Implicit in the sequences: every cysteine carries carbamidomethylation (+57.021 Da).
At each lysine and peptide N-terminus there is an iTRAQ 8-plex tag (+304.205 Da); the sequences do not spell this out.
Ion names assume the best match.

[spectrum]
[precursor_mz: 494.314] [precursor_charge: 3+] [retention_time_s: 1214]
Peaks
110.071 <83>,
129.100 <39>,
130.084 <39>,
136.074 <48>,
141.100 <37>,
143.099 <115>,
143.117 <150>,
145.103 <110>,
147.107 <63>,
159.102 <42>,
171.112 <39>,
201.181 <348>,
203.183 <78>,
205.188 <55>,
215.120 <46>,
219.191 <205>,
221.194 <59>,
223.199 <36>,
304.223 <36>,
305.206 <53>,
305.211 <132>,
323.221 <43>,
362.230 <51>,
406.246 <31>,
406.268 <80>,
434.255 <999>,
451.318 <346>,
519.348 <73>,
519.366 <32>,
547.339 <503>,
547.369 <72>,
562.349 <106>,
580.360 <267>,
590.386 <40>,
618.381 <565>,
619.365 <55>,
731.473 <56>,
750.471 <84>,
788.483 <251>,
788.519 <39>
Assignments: y(1) (451.318), y(2) (580.360), y(4) (750.471), b(1) (434.255), b(2) (547.339), b(3) (618.381), b(5) (788.483), y(2)-18 (562.349), a(2) (519.348), a(3) (590.386), internal LG-28 (143.117), internal LG (171.112), intact tag (305.211)
ID: EIALGLEK [moderate, 65%] or ELALGLEK [very weak, 30%]
Leucine and isoleucine cannot be told apart here.

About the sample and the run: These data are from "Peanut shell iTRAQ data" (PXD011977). The sample analysed here came from Arachis hypogaea. Sample conditions: run type: fraction series; material: shell; extract: high-pH reversed-phase peptide fraction; itraq channels: mixed treatment conditions. Digestion of the proteins employed trypsin. Measured on TripleTOF 5600.